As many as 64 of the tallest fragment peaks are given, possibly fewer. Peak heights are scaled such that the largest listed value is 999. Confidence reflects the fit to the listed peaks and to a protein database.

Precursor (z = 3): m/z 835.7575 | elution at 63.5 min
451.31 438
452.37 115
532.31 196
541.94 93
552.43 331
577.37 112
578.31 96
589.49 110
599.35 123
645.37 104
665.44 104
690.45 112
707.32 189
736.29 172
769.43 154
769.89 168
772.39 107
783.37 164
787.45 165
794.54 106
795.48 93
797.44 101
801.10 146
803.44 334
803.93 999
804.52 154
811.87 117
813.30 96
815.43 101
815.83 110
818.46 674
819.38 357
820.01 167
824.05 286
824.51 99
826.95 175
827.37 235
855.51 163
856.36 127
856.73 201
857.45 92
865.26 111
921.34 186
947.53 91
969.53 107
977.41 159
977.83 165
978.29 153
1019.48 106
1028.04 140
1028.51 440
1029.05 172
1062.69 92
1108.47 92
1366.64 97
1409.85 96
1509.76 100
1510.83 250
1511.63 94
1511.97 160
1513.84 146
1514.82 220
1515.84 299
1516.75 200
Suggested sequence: [TMTpro]-NATDLQNSSMSEEELTK[TMTpro] (strong)
Modified residues: a TMTpro tag on the N-terminus and a TMTpro tag on K17 | Elemental formula: C91[13C]14H175N23[15N]4O40S | Theoretical neutral mass: 2504.2561 Da | Share of listed intensity explained: 15% | Cleavages seen: 6 of 16 | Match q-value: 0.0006 | Organism: Homo sapiens | Neutral mass: 2504.251 Da | Residues the ladder does not order: N1-Q6, N7-M10, S11-E13
Peak labels:
451.31  y1
452.37  y1 iso1
552.43  y2
665.44  y3
794.54  y4
856.73  b13 2+
947.53  b6
977.83  b15 2+
1028.04  b16 2+
1366.64  b10

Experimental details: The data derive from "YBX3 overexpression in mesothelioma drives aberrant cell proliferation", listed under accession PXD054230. The analysed material came from Homo sapiens. The sample: material: cultured cells; mixed conditions: mesothelioma patient-derived cell lines 7T, 8T, 13T and healthy primary control cells. The protein sample was treated with trypsin for digestion. Precursors were fragmented using CID; instrument: Orbitrap Fusion Lumos. Fragment tolerance: 0.5 m/z.